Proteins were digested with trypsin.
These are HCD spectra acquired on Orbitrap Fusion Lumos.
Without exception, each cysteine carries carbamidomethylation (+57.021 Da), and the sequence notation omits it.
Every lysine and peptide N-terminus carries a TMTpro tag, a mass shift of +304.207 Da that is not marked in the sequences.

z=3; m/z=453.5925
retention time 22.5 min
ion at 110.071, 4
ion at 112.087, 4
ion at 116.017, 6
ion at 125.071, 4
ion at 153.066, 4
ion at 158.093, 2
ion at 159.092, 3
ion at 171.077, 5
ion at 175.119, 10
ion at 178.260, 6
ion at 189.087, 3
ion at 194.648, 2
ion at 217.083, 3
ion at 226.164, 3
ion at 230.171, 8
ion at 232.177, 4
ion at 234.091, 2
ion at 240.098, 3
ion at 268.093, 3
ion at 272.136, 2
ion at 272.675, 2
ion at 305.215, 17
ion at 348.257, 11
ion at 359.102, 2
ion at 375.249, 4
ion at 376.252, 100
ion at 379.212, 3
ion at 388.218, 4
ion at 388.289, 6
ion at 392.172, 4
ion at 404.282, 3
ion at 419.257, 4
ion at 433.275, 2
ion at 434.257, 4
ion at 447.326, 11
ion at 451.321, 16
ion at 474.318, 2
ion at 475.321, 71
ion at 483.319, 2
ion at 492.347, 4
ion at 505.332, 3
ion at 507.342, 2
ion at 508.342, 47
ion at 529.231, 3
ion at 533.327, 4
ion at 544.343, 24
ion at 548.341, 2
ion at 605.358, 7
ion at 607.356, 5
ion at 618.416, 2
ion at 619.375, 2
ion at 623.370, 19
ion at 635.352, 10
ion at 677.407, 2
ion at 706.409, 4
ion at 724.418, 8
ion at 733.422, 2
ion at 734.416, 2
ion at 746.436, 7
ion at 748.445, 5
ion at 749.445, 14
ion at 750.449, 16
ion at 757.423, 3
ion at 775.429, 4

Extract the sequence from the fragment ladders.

The precursor has m/z 453.5925 and charge 3+, which gives a neutral mass of 1357.756 Da.

Beginning at water plus a proton (19.018), read the y ions from the C-terminus:
y1 451.321: +432.303 = K(+304.21)
y2 508.342: +57.021 = G
y3 623.370: +115.028 = D
y4 724.418: +101.048 = T
Intact peptide (MH+) less the final y ion: 634.34 = a gap, left open

With a proton (1.007) as the starting point, the b ladder from the N-terminus reads:
b1 376.252: +375.245 = A with the terminal +304.21
b2 475.321: +99.069 = V
b3 635.352: +160.031 = C(+57.02)

The peptide that matches is AVCTDGK, with a calculated mass of 1357.752 Da.

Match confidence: very high, 98%
Fragment assignments: y1 (451.32), y1 2+ (226.16), y2 (508.34), y3 (623.37), y4 (724.42), b1 (376.25), b2 (475.32), b3 (635.35), y3-H2O (605.36), y4-H2O (706.41), a1 (348.26), a2 (447.33), a3 (607.36), int TD-CO (189.09), int TD (217.08), intact tag (305.22)